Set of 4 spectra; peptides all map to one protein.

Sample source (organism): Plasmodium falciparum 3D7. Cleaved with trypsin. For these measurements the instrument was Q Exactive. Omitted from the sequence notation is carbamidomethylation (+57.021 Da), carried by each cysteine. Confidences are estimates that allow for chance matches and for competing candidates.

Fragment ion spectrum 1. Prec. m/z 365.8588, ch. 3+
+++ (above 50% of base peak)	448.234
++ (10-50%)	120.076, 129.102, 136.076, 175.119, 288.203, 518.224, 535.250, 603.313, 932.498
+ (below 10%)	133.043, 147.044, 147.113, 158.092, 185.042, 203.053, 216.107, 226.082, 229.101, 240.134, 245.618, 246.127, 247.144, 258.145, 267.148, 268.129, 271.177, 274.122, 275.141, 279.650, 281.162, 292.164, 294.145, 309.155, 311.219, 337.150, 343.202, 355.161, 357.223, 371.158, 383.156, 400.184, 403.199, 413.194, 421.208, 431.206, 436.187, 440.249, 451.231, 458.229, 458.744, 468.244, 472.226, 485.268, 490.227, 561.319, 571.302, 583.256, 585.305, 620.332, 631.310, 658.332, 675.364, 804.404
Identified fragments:
y(1) +R	175.12
y(2) +L	288.20
y(3) +C	448.23
y(4) +I	561.32
y(4)++	281.16
y(5) +N	675.36
y(6) +E	804.40
y(7) +K	932.50
b(2) +YK	292.16
b(3) +E	421.21
b(4) +N	535.25
b(4)++	268.13
y(1)-NH3	158.09
y(2)-NH3	271.18
y(3)-NH3	431.21
y(3)-NH3++	216.11
y(5)-NH3	658.33
b(2)-NH3	275.14
b(3)-H2O	403.20
b(4)-NH3	518.22
b(5)-NH3	631.31
int. KE-H2O	240.13
int. IC-CO	246.13
int. KE	258.15
int. IC	274.12
int. KENI	485.27
immonium C(cam)	133.04
immonium Y	136.08
Potential peptides:
1. YKENICLR 99%

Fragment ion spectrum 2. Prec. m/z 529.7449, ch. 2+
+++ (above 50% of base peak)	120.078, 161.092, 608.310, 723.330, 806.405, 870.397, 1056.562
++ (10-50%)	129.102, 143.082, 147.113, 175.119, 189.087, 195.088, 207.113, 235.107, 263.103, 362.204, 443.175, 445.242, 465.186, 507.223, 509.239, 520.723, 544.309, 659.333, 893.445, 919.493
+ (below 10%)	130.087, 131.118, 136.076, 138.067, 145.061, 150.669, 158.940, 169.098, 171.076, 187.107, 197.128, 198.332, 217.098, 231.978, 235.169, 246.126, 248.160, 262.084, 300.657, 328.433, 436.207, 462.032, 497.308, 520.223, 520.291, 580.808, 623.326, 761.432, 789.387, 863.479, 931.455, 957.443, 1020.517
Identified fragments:
y(1) +K	147.11
y(2) +T	248.16
y(3) +N	362.20
y(4) +M(ox)	509.24
y(5) +V	608.31
y(6) +D	723.33
y(7) +F	870.40
y(8) +S	957.44
b(2) +TS	189.09
y(1)-H2O	129.10
y(1)-NH3	130.09
y(4)-CH4SO	445.24
y(5)-CH4SO	544.31
y(6)-CH4SO	659.33
y(7)-CH4SO	806.41
b(2)-H2O	171.08
a(2)	161.09
int. SF-CO	207.11
int. SF-H2O	217.10
int. SF	235.11
int. M(ox)N	262.08
int. FD	263.10
immonium F	120.08
Potential peptides:
1. TSFDVM(ox)NTK 99%

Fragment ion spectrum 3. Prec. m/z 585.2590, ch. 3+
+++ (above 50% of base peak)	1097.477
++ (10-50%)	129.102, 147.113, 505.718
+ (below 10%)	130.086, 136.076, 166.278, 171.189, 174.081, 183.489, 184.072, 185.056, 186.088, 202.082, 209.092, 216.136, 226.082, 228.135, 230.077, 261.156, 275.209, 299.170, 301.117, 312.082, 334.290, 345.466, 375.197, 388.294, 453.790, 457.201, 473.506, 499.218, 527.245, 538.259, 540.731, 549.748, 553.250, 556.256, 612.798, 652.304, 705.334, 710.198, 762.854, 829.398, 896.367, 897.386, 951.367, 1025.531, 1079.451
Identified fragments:
y(1) +K	147.11
y(2) +N	261.16
y(3) +N	375.20
y(4) +Y	538.26
y(5) +N	652.30
y(7) +DE	896.37
y(9)++ +SK	556.26
y(10)++ +L	612.80
y(12)++ +AN	705.33
y(13)++ +D	762.85
b(2) +ND	230.08
y(1)-H2O	129.10
y(1)-NH3	130.09
a(2)	202.08
int. ANL	299.17
immonium Y	136.08
Potential peptides:
1. NDDANLSKDENYNNK 99%

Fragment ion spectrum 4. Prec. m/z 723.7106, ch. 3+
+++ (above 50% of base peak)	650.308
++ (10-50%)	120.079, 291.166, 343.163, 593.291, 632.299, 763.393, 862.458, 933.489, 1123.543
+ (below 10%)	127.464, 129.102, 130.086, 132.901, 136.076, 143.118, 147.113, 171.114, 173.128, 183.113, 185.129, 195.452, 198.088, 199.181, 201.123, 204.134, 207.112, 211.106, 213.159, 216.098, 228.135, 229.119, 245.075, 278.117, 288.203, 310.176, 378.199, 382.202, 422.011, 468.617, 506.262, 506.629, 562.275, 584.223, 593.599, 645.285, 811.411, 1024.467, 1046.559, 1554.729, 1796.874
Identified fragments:
y(1) +K	147.11
y(2) +G	204.13
y(3) +S	291.17
y(4) +S	378.20
y(5) +Q	506.26
y(6) +S	593.29
y(7) +G	650.31
y(8) +L	763.39
y(8)++	382.20
y(9) +V	862.46
y(10) +A	933.49
b(2) +LN	228.14
b(3) +D	343.16
b(9)	1024.47
b(10) +V	1123.54
y(1)-H2O	129.10
y(1)-NH3	130.09
y(7)-H2O	632.30
b(2)-NH3	211.11
int. LG-CO	143.12
int. LG	171.11
int. IA	185.13
int. SQ-H2O	198.09
int. DL-CO	201.12
int. VI	213.16
int. SQ	216.10
int. DL	229.12
immonium F	120.08
immonium Y	136.08
Potential peptides:
1. LNDLGFSYNVIAVLGSQSSGK 99%

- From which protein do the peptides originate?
  Protein SEY1 homolog (SEY1, Q8ILT5).

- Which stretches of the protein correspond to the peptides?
  LNDLGFSYNVIAVLGSQSSGK (30-50), TSFDVMNTK (60-68), YKENICLR (360-367), NDDANLSKDENYNNK (643-657).

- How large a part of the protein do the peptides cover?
  The peptides cover 53 of the 937 residues, i.e. 6%.